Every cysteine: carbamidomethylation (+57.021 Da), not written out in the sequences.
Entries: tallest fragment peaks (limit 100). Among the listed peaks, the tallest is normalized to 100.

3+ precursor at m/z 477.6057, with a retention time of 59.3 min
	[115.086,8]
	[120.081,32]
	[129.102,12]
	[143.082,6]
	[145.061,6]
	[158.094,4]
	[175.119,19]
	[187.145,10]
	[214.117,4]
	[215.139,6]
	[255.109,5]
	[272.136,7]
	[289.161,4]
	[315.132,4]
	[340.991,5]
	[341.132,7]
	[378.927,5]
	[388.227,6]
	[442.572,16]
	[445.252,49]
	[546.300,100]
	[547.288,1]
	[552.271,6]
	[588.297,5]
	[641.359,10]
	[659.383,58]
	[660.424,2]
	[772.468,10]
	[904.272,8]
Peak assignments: 175.119: y1+ +R; 289.161: y2+ +N; 388.227: y3+ +V; 445.252: y4+ +G; 546.300: y5+ +T; 659.383: y6+ +L; 772.468: y7+ +L; 145.061: b2+ +SG; 588.297: b7+; 158.094: y1-NH3+; 272.136: y2-NH3+; 315.132: b4-H2O+; 115.086: int AA-CO; 143.082: int AA; 187.145: int TI-CO; 214.117: int VN; 215.139: int TI
ID: SGSTIAAALLTGVNR, probability 99%
Formula: C60H107N19O21
Calculated monoisotopic mass: 1429.7889 Da
Matched intensity: 74%
Backbone bonds with an ion: 9 of 14
Neutral mass: 1429.795 Da

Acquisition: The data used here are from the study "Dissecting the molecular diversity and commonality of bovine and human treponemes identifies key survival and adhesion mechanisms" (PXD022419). Digested with trypsin. Measurements were performed with Q Exactive as the instrument.